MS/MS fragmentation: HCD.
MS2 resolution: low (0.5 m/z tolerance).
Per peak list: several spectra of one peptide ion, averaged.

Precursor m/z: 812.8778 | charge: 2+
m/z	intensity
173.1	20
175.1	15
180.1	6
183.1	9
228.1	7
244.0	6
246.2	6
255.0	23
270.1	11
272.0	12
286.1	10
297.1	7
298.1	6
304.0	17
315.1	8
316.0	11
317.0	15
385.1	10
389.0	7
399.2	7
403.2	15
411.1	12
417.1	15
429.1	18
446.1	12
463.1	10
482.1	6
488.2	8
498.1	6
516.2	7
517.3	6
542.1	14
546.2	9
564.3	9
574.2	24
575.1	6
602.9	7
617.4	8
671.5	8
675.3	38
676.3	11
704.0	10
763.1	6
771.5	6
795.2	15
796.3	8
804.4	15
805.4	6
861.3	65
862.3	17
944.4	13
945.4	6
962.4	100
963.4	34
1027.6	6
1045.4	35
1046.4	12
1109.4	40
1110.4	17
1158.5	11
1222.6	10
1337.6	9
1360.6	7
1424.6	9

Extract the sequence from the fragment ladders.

Precursor record: m/z 812.8778 | charge 2+ | neutral mass 1623.741 Da.

y series (read from the C-terminus; start 19.018, water plus a proton):
y1 175.1: +156.1 = R
y2 246.2: +71.1 = A
y3 317.0: +70.8 = A
y4 446.1: +129.1 = E
y5 517.3: +71.2 = A
y6 574.2: +56.9 = G
y7 675.3: +101.1 = T
y8 804.4: +129.1 = E
y9 861.3: +56.9 = G
y10 962.4: +101.1 = T
y11 1109.4: +147.0 = a gap consistent with F, or M(+15.99)
y12 1222.6: +113.2 = L/I
y13 1337.6: +115.0 = D
y14 1424.6: +87.0 = S
How far from the last y ion to MH+? 200.1 = perhaps A + E, or C + P, or L/I + S, or T + V (order unknown)

The b ladder begins at 1.007 (a proton) and is read from the N-terminus:
b? 403.2: +402.2 = a gap that this step does not resolve
b? 516.2: +113.0 = L/I

So far the sequence reads <gap 200.1>SDL<gap 147.0>TGETGAEAAR, with masses in place of the unread parts. L is written for L/I.

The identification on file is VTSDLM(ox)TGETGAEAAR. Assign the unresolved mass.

The gap of 200.1 is VT, calculated 200.116.
The gap of 147.0 is M(ox), calculated 147.035.
The whole peptide comes to 1623.741 Da, against 1623.741 measured.

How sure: 0.99
Peak assignments: 173.1 a2, 175.1 y1, 183.1 b2-H2O, 228.1 y2-H2O, 246.2 y2, 270.1 b3-H2O, 317.0 y3, 385.1 b4-H2O, 403.2 b4, 446.1 y4, 488.2 a5, 498.1 b5-H2O, 516.2 b5, 517.3 y5, 546.2 y11-H2O(2+), 574.2 y6, 575.1 y6 iso1, 602.9 y12-H2O(2+), 675.3 y7, 676.3 y7 iso1, 804.4 y8, 805.4 y8 iso1, 861.3 y9, 862.3 y9 iso1, 944.4 y10-H2O, 962.4 y10, 963.4 y10 iso1, 1109.4 y11, 1110.4 y11 iso1, 1222.6 y12, 1337.6 y13, 1424.6 y14